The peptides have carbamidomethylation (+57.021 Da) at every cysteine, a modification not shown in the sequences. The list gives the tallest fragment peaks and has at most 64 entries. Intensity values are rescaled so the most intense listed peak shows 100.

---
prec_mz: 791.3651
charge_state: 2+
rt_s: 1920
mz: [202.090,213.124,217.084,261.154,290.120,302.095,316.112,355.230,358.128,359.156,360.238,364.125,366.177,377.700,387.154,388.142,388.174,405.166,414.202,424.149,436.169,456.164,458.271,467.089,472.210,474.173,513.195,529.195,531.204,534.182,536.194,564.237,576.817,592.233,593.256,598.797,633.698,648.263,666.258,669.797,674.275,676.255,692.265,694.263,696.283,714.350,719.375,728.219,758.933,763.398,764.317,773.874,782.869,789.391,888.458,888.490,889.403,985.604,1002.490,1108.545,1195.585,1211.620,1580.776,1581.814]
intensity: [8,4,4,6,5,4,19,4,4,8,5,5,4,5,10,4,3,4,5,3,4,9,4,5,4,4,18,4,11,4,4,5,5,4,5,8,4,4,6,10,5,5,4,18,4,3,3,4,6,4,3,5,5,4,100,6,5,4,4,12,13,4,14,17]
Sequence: N[Deamidated]EAASGYPPYNIER
Estimated confidence: 0.70
Observed mass: 1580.716 Da
Labelled peaks: 888.458 = y7; 1108.545 = y9; 1195.585 = y10; 316.112 = b3; 387.154 = b4; 531.204 = b6; 694.263 = b7; 456.164 = b5-H2O; 513.195 = b6-H2O; 676.255 = b7-H2O; 217.084 = a2; 359.156 = a4; 714.350 = int PPYNIE

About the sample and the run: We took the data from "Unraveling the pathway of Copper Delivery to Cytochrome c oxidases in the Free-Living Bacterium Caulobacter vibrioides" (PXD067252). The origin of the sample is Caulobacter vibrioides NA1000. Experimental condition: strain: NA1000; material: whole cells. The proteins underwent trypsin digestion. Spectra from timsTOF Pro.